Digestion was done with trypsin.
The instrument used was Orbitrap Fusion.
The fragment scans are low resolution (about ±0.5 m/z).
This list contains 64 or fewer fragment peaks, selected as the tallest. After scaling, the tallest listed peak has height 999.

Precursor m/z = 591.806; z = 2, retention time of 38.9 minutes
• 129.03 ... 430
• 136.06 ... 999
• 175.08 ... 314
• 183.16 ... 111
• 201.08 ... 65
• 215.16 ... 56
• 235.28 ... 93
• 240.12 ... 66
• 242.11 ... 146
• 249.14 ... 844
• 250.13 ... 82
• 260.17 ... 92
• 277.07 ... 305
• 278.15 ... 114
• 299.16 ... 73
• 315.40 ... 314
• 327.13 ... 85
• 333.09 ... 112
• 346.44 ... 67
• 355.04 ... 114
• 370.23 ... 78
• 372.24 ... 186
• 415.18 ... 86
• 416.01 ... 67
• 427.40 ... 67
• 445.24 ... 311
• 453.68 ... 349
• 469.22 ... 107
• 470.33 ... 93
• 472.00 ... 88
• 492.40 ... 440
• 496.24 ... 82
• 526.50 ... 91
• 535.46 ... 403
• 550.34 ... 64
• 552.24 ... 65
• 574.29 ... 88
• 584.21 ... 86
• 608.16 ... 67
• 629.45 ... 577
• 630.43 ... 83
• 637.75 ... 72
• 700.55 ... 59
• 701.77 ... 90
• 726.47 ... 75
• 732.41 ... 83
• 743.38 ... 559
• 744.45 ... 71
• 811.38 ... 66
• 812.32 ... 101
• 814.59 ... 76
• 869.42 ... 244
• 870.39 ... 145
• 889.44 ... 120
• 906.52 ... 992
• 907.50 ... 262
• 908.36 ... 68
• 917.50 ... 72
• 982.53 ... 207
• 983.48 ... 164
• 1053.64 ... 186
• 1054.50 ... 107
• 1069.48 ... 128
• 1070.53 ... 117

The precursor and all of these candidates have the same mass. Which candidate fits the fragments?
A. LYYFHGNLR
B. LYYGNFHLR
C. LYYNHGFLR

C, LYYNHGFLR.

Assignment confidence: 99%
Assigned peaks: {"Imm-Y": 136.06, "y7": 906.52, "a2": 249.14, "y5": 629.45, "y6": 743.38, "y4": 492.40, "y8²⁺": 535.46, "y7²⁺": 453.68, "y1": 175.08, "y5²⁺": 315.40, "b2": 277.07, "y7 M+1": 907.50, "y6²⁺": 372.24, "y8": 1069.48, "y7-NH3": 889.44, "y5 M+1": 630.43, "y6-NH3": 726.47, "y6 M+1": 744.45}